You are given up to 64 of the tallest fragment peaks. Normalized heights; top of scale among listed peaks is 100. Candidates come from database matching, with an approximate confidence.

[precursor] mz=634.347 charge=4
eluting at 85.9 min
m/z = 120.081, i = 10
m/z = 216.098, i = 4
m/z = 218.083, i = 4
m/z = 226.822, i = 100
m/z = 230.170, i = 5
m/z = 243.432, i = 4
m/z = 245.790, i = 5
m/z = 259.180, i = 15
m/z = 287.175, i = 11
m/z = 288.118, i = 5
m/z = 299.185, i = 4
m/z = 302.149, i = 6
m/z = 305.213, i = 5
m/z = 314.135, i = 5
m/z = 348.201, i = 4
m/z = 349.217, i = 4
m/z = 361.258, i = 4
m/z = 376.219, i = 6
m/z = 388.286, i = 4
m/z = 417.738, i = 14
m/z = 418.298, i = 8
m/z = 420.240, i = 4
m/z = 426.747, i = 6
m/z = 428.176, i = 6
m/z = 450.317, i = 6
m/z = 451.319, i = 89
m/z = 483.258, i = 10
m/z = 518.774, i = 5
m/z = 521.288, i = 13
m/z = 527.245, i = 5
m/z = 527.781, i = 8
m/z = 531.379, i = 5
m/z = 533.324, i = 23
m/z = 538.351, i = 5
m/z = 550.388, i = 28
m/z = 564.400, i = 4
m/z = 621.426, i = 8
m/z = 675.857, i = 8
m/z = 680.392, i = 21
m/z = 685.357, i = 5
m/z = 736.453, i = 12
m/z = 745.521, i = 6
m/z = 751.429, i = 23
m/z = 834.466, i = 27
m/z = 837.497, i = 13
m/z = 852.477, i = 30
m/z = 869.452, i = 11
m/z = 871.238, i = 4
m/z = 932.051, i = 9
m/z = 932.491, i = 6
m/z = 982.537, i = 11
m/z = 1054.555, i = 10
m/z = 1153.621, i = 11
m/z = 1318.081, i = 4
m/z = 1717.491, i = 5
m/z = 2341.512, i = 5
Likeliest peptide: [+304.2071]-IDFATMAVNTETVTDAVK[+304.2071] (99%)
Modified residues: a TMTpro tag on the N-terminus and a TMTpro tag on K18
Elemental formula: C99[13C]14H186N22[15N]4O36S
Theoretical neutral mass: 2533.3595 Da
Matched intensity: 49%
Bonds covered: 12 of 17
Protein match: Protein translocase subunit SecA (secA, Q6MR29)
Residues: 705-722
Measured neutral mass: 2533.359 Da
Explained peaks:
mz,ion
120.081,imm(F)
216.098,NT internal
288.118,TDA internal
305.213,whole tag
418.298,b1
451.319,y1
533.324,b2
550.388,y2
621.426,y3
680.392,b3
736.453,y4
751.429,b4
834.466,b5-H2O
837.497,y5
852.477,b5
1054.555,b7
1153.621,b8

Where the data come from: Derived from Bdellovibrio bacteriovorus HD100. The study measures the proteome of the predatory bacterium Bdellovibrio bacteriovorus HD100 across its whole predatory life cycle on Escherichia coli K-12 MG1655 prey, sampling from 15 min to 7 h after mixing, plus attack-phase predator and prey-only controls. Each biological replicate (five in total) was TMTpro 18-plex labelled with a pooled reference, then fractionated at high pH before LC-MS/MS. Sample details: strain: HD100 and K-12 MG1655; material: cell pellet; genotype: wild type; medium: Ca/HEPES buffer. Digestion: trypsin. Mass spectrometer used: Orbitrap Fusion Lumos.